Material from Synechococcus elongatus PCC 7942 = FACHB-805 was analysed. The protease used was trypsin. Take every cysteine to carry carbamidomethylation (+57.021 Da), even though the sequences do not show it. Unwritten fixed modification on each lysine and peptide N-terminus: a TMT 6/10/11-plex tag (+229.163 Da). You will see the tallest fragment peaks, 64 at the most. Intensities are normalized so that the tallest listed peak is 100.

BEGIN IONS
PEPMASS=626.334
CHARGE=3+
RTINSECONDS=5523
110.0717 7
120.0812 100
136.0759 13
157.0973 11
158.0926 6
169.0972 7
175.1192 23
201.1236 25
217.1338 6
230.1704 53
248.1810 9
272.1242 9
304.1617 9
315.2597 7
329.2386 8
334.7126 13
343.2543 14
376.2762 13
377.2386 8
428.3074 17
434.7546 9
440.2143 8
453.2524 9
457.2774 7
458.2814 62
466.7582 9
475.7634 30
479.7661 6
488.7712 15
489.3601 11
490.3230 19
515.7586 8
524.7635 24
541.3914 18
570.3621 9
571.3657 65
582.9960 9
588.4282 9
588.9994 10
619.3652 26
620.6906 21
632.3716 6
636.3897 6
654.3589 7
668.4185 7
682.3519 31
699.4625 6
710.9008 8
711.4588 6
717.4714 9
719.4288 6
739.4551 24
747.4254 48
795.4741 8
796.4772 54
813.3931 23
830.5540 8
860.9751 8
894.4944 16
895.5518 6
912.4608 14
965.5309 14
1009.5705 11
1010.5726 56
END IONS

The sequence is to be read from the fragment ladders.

With a charge of 3+, the precursor at m/z 626.334 amounts to 1875.980 Da as a neutral molecule.

The y series goes from the C-terminus, and its starting value is water plus a proton (19.018):
y1 175.1192: +156.1014 = R
y(n) 682.3519: +507.2327 = a gap, left open
y(n) 813.3931: +131.0412 = M
y(n) 912.4608: +99.0677 = V
What remains between the final y ion and the whole peptide (MH+)? 964.53 = a gap, left open

Start at 1.007 (a proton) and follow the b series from the N-terminus:
b1 377.2386: +376.2313 = F with the terminal +229.16
b2 490.3230: +113.0844 = L/I
b3 619.3652: +129.0422 = E
b4 747.4254: +128.0602 = Q
b5 894.4944: +147.0690 = F
b6 965.5309: +71.0365 = A

Combined: FLEQFAVM[gap 507.2327]R. These steps give only the mass of each gap. L is written for L/I.

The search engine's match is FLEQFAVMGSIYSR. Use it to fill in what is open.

Gap 507.2327 -> GSIYS (507.233)
Total: 1875.976 Da calculated, 1875.980 Da from the precursor.

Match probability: 0.99
Assigned peaks:
imm. F: 120.0812
cleaved tag: 230.1704
b4: 747.4254
y6: 682.3519
b3: 619.3652
y7: 813.3931
y1: 175.1192
b2: 490.3230
b5: 894.4944
y8: 912.4608
b6: 965.5309
imm. Y: 136.0759
y5-18^2: 304.1617
b1: 377.2386
y1-17: 158.0926
a4: 719.4288